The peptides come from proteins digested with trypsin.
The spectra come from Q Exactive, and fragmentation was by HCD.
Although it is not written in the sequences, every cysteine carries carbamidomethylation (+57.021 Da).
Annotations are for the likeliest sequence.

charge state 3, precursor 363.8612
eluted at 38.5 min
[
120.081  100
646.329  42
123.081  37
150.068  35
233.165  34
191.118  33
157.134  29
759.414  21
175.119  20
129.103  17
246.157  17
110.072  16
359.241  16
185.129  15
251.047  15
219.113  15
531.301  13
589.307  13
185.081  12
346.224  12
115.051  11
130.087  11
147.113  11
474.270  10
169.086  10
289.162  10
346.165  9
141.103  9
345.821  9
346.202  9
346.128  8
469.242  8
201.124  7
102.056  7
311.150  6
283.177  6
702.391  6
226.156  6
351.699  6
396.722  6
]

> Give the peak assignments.
175.119: y1+ +R, 246.157: y2+ +A, 359.241: y3+ +I, 474.270: y4+ +D, 469.242: b3+ +K[GG]PE, 102.056: Imm-E, 120.081: Imm-F

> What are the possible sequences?
K[GG]PEFDIAR
Confidence: near certain
Competing matches: none close

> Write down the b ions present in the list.
b3.

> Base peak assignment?
Peak at m/z 120.081, assigned Imm-F: the immonium ion of phenylalanine.